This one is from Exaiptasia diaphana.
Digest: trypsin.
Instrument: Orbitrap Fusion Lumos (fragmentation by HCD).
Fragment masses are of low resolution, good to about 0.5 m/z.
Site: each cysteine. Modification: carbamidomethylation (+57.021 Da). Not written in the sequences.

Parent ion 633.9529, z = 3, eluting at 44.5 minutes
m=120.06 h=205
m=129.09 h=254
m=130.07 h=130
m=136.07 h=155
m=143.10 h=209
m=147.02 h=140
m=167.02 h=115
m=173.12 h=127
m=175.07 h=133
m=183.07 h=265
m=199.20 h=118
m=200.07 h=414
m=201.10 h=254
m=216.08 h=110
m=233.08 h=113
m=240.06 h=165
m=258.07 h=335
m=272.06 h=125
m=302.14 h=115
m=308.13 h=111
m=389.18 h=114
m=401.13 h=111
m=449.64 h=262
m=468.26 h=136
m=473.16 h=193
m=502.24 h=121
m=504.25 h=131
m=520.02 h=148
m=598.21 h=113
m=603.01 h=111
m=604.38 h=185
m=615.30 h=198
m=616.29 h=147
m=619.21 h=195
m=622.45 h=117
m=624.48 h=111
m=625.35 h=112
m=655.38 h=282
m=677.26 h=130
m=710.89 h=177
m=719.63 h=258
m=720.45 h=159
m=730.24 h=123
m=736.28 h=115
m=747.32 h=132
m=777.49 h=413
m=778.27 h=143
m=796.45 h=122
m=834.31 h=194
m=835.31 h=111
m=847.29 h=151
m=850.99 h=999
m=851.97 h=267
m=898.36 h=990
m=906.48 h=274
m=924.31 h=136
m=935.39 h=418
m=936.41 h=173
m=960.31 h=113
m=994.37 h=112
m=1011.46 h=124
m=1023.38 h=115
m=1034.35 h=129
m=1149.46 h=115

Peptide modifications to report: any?
None.

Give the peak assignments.
175.07 [y1+ +R] | 389.18 [y3+ +LT] | 504.25 [y4+ +D] | 619.21 [y5+ +D] | 747.32 [y6+ +K] | 834.31 [y7+ +S] | 935.39 [y8+ +T] | 468.26 [y8++] | 1034.35 [y9+ +V] | 1149.46 [y10+ +D] | 655.38 [y11++ +C] | 719.63 [y12++ +E] | 777.49 [y13++ +D] | 850.99 [y14++ +F] | 200.07 [b2+ +AQ] | 258.07 [y2-H2O+] | 183.07 [b2-NH3+] | 120.06 [imm F] | 835.31 [y7+ iso1] | 936.41 [y8+ iso1]

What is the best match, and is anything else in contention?
AQFDECDVTSKDDLTR (confident, 99%)

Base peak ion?
You are looking at y14++ at m/z 850.99, which corresponds to the last 14 residues (FDECDVTSKDDLTR), charge 2+.